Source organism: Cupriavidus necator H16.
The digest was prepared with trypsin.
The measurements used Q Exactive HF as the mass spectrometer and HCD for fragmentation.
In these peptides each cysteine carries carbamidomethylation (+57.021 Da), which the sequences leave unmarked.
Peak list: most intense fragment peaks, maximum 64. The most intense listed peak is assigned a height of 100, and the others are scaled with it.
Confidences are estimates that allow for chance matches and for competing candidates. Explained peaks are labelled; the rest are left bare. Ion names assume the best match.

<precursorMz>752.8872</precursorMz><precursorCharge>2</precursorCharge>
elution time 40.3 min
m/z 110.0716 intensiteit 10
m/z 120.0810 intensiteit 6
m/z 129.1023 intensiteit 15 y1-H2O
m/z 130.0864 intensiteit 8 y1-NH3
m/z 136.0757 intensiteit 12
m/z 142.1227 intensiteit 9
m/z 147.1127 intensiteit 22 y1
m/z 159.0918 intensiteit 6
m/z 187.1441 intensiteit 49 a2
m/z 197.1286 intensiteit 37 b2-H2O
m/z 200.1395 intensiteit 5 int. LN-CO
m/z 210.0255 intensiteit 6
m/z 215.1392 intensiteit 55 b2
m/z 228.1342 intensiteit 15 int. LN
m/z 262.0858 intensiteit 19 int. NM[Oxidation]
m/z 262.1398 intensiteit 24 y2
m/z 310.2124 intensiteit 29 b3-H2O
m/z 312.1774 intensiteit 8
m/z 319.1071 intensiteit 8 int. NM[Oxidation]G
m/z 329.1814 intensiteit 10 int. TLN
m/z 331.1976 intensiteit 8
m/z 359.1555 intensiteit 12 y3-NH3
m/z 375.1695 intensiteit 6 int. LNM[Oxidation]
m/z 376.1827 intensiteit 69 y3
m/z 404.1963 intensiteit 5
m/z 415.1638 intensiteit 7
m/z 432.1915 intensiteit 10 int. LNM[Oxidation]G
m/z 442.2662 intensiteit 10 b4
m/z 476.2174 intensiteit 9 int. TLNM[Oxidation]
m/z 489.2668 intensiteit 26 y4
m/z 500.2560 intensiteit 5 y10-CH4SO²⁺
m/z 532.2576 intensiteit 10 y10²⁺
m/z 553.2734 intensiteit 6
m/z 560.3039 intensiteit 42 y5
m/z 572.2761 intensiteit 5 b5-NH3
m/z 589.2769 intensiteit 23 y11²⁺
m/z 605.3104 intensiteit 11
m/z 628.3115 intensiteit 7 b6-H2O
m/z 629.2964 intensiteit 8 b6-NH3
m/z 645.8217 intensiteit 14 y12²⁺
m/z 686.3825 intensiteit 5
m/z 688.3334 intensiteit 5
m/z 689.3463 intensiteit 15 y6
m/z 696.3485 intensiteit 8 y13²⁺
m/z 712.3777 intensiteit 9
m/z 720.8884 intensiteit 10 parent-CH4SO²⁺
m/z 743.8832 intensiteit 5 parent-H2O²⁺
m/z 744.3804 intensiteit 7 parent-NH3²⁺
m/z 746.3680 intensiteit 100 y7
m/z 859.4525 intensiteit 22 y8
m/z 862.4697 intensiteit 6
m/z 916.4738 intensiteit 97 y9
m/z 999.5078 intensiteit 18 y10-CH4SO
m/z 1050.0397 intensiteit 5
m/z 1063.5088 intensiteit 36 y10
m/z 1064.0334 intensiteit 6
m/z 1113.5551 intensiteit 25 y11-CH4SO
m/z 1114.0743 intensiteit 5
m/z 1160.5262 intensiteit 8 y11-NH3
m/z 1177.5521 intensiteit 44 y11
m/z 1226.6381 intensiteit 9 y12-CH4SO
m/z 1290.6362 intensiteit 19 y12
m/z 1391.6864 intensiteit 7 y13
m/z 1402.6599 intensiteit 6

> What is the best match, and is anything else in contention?
ITLNM[Oxidation]GLGEAINDK
Reliability: secure

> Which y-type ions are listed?
y1, y2, y3, y4, y5, y6, y7, y8, y9, y10, y11, y12 and y13.

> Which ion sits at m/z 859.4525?
m/z: 859.4525 | Ion: y8 | Description: the last 8 residues (LGEAINDK), charge 1+

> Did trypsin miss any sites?
No missed sites.

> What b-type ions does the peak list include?
b2 and b4.